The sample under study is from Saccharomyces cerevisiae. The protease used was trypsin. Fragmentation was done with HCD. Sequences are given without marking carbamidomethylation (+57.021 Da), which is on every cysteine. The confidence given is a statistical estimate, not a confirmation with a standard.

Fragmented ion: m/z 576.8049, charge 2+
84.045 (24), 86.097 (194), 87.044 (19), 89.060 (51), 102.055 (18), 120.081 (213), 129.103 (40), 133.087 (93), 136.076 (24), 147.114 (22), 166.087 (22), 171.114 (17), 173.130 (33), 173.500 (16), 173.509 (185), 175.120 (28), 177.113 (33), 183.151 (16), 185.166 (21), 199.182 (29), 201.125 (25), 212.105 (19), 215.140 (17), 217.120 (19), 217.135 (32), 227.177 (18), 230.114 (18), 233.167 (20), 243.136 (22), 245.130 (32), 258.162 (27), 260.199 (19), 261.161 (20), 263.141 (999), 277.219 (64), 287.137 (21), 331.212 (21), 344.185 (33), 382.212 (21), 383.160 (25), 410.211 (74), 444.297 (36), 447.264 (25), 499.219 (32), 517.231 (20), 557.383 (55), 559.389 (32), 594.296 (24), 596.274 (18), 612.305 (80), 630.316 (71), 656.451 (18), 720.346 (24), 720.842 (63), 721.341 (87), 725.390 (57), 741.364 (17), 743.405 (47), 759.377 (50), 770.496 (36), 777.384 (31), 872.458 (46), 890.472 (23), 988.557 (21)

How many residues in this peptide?
A total of 10 residues.

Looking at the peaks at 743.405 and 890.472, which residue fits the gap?
Between the peaks lies a gap of 147.067, matching phenylalanine (F), for which the residue mass is 147.068.

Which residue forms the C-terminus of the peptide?
F, that is, phenylalanine.

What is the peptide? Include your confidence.
IGTQTEIFPF
Match probability: 99%
Could also be: none in contention

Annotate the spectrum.
y(1) at 166.09; y(2) at 263.14; y(3) at 410.21; b(2) at 171.11; b(6) at 630.32; b(7) at 743.41; b(8) at 890.47; y(2)-18 at 245.13; b(4)-18 at 382.21; b(6)-18 at 612.31; b(7)-18 at 725.39; b(8)-18 at 872.46; internal-TQ-18 at 212.11; internal-EI-28 at 215.14; internal-TQ at 230.11; internal-IF-28 at 233.17; internal-EI at 243.14; internal-IF at 261.16; internal-GTQ at 287.14; internal-TEI at 344.19; imm(E-18) at 84.05; imm(L/I) at 86.10; imm(E) at 102.06; imm(F) at 120.08

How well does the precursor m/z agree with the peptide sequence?
m/z (calc) = 576.8004; error = +7.8 ppm.

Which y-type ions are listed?
y1, y2 and y3.

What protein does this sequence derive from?
Acid phosphatase PHO12 (PHO12, P38693), residues 31 to 40; it is shared, with other genes numbering 1.